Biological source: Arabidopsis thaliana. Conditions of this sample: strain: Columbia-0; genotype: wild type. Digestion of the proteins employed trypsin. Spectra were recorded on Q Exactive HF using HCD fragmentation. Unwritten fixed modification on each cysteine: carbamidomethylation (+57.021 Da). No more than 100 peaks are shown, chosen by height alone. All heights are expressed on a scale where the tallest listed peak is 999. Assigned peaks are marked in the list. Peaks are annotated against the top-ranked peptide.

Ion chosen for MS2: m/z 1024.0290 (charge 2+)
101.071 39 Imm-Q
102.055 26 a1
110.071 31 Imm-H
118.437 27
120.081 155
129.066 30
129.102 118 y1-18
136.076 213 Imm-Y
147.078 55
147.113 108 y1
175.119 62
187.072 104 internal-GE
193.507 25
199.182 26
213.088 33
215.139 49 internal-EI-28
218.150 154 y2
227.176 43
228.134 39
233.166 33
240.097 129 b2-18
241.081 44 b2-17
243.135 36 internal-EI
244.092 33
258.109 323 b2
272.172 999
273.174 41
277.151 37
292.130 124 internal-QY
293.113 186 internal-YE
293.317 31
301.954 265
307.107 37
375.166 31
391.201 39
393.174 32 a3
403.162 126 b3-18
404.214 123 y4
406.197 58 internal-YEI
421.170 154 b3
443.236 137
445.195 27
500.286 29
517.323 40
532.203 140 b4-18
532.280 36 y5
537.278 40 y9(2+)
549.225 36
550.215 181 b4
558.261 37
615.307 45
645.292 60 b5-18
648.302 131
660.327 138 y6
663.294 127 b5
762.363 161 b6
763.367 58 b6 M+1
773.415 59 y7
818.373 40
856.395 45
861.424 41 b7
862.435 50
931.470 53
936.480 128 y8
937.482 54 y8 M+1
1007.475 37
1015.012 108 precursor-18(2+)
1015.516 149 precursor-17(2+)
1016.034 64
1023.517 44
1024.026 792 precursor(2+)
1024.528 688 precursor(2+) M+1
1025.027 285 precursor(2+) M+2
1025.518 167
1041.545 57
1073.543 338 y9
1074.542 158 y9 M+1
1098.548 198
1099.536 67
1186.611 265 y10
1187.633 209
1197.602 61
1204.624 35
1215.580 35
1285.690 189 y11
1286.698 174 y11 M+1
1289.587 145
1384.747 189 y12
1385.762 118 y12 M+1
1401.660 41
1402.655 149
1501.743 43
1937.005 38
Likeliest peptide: EQYEIVVLHYIQQGEAK (prob. 99%)
Formula: C93H143N23O29 | Calculated mass: 2046.0422 Da | Error: +0.6 ppm | Cleavages seen: 14 of 16 | Order not fixed by the main ion series: E1-Q2, G14-E15